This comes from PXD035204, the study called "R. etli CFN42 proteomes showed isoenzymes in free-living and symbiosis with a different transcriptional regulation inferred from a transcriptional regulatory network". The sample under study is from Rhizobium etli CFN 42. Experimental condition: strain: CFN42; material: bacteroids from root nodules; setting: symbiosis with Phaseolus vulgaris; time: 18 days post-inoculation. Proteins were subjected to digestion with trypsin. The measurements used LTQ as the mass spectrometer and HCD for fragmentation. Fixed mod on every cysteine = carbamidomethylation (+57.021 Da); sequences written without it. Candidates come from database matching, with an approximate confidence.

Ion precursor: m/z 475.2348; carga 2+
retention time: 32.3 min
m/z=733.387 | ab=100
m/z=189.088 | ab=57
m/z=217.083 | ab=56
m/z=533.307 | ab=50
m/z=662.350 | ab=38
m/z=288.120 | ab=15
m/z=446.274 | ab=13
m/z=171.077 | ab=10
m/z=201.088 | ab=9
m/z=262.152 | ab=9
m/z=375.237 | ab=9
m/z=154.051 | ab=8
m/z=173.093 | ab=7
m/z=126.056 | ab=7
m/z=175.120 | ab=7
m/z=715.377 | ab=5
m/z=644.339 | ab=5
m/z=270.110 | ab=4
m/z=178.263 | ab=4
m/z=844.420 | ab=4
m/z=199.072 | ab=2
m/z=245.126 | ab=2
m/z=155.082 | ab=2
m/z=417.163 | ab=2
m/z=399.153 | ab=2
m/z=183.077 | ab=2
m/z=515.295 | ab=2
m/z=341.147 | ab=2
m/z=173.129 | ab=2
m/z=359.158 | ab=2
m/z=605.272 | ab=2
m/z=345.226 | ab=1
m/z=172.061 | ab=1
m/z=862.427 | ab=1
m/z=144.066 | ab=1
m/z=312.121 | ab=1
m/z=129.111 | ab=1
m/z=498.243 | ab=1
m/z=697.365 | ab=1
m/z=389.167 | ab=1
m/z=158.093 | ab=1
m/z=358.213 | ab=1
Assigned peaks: 175.120 (y1), 262.152 (y2), 375.237 (y3), 446.274 (y4), 533.307 (y5), 662.350 (y6), 733.387 (y7), 862.427 (y8), 217.083 (b2), 288.120 (b3), 417.163 (b4), 158.093 (y1-17), 245.126 (y2-17), 358.213 (y3-17), 515.295 (y5-18), 644.339 (y6-18), 715.377 (y7-18), 844.420 (y8-18), 199.072 (b2-18), 270.110 (b3-18), 399.153 (b4-18), 189.088 (a2), 389.167 (a4), 173.093 (internal-EA-28), 183.077 (internal-EA-18), 201.088 (internal-EA), 359.158 (internal-AESA)
Leading candidate: SEAESAISR (almost certain)
Modified residues: none
Formula: C37H64N12O17
Precursor error: +4.0 ppm
Bond coverage: 8 of 8
Precursor neutral mass: 948.455 Da